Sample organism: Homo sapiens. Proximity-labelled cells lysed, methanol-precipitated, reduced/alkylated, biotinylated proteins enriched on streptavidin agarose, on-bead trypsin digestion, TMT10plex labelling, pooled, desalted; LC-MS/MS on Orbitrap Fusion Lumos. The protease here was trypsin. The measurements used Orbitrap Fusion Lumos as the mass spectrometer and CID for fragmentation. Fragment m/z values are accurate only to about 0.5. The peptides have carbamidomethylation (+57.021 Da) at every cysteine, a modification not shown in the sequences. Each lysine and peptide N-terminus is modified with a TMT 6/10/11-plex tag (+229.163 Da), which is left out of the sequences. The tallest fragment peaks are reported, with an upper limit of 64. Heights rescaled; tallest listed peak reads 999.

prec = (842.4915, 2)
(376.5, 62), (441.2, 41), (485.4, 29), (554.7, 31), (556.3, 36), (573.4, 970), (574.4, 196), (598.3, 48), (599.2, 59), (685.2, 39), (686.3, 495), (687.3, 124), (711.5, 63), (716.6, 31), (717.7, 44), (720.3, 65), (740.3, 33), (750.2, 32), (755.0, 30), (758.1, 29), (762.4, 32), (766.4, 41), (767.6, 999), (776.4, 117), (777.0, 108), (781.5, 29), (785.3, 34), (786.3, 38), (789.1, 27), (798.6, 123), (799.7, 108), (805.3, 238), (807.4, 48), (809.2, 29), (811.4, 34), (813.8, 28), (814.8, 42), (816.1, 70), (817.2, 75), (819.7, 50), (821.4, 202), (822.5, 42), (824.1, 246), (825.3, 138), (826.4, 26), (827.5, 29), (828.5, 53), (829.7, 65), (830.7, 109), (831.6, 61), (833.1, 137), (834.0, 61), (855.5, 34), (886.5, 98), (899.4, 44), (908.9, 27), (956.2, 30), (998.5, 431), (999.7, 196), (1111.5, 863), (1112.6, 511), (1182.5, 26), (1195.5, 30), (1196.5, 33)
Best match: DNLLLTVIPETIN (0.98)
Intensity explained: 42%
Backbone bonds with an ion: 4 of 12
Source protein: Serine protease HTRA4 (HTRA4, P83105)
Protein's organism: Homo sapiens
Measured neutral mass: 1682.968 Da
Labelled peaks: 573.4 (y5); 1111.5 (b8); 686.3 (y6); 998.5 (b7); 574.4 (y5 isotope); 687.3 (y6 isotope); 798.6 (b5); 886.5 (y8); 899.4 (b6); 441.2 (b2-H2O); 556.3 (y5-NH3); 785.3 (y7); 781.5 (b5-NH3)